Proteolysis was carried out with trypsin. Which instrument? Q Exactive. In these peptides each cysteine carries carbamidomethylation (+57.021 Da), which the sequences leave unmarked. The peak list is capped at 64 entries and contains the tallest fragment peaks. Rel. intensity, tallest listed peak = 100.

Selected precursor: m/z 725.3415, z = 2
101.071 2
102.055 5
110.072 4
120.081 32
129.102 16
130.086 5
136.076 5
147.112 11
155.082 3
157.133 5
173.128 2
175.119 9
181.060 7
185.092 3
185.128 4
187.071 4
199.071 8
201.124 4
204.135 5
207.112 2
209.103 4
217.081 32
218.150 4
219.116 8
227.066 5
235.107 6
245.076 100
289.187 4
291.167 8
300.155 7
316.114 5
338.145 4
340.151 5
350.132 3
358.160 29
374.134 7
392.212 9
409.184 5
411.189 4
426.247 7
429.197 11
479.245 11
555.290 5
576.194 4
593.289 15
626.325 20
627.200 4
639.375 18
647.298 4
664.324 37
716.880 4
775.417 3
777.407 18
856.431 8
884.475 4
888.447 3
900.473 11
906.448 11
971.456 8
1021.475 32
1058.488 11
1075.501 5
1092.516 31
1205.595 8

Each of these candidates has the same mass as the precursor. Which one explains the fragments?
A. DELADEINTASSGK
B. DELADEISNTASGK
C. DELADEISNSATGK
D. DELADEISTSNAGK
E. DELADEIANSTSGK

E

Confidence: high, 99%
Assignments:
ion	m/z
y_1	147.112
y_2	204.135
y_3	291.167
y_4	392.212
y_5	479.245
y_6	593.289
y_7	664.324
y_8	777.407
y_9	906.448
y_10	1021.475
y_11	1092.516
y_12	1205.595
b_2	245.076
b_3	358.160
b_4	429.197
y_1-H2O	129.102
y_1-NH3	130.086
y_7-NH3	647.298
y_9-H2O	888.447
b_2-H2O	227.066
b_3-H2O	340.151
b_4-H2O	411.189
a_2	217.081
internal LA-CO	157.133
internal LA	185.128
internal AD	187.071
internal LAD	300.155
internal ADE	316.114
imm E	102.055